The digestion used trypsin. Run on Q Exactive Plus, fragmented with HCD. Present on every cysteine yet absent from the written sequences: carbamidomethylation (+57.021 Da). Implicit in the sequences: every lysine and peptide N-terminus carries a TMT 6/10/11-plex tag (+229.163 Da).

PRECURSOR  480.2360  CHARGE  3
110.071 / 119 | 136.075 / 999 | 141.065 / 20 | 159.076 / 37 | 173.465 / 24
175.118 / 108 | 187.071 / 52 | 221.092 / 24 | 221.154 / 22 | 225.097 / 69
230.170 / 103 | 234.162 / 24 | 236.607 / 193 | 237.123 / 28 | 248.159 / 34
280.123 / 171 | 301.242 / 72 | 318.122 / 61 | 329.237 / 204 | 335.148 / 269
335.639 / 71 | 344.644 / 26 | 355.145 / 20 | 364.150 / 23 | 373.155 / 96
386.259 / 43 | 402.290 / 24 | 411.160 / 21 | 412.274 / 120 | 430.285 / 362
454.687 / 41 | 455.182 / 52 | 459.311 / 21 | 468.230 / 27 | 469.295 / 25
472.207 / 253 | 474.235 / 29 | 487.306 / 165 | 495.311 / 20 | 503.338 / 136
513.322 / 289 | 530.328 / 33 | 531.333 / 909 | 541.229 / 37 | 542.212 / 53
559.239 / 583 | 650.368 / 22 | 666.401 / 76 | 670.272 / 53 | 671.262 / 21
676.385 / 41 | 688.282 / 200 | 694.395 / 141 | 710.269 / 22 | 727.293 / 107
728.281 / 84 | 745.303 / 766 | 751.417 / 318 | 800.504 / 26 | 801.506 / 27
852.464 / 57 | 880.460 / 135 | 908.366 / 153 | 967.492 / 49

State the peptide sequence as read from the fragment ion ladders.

Converting the precursor at m/z 480.2360 (3+) to neutral mass gives 1437.686 Da.

Take water plus a proton (19.018) as the start and read the y series from the C-terminus:
y1 175.118: +156.100 = R
y2 335.148: +160.030 = C(+57.02)
y3 472.207: +137.059 = H
y4 559.239: +87.032 = S
y5 688.282: +129.043 = E
y6 745.303: +57.021 = G
y7 908.366: +163.063 = Y
Spacing between the final y ion and MH+: 530.33 = residues not identified by this step

b series, N-terminal end first, starting from the mass of a proton (1.007):
b1 329.237: +328.230 = V with the terminal +229.16
b2 430.285: +101.048 = T
b3 531.333: +101.048 = T
b4 694.395: +163.062 = Y
b5 751.417: +57.022 = G
b6 880.460: +129.043 = E
b7 967.492: +87.032 = S
From the end of the b ladder to the whole peptide (MH+, less water): 453.19 = residues not identified by this step

Sequence matched: VTTYGESHCR (theoretical mass 1437.687 Da).

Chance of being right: 0.99
Fragment ions: 175.118 is y_1; 335.148 is y_2; 472.207 is y_3; 236.607 is y_3++; 559.239 is y_4; 280.123 is y_4++; 688.282 is y_5; 344.644 is y_5++; 745.303 is y_6; 373.155 is y_6++; 908.366 is y_7; 454.687 is y_7++; 329.237 is b_1; 430.285 is b_2; 531.333 is b_3; 694.395 is b_4; 751.417 is b_5; 880.460 is b_6; 967.492 is b_7; 318.122 is y_2-NH3; 455.182 is y_3-NH3; 541.229 is y_4-H2O; 542.212 is y_4-NH3; 670.272 is y_5-H2O; 335.639 is y_5-H2O++; 727.293 is y_6-H2O; 728.281 is y_6-NH3; 364.150 is y_6-H2O++; 412.274 is b_2-H2O; 513.322 is b_3-H2O; 676.385 is b_4-H2O; 301.242 is a_1; 402.290 is a_2; 503.338 is a_3; 666.401 is a_4; 852.464 is a_6; 474.235 is precursor-H2O+++; 159.076 is int GE-CO; 187.071 is int GE; 221.092 is int YG; 225.097 is int SH; 411.160 is int GESH; 110.071 is Imm-H; 136.075 is Imm-Y; 230.170 is whole tag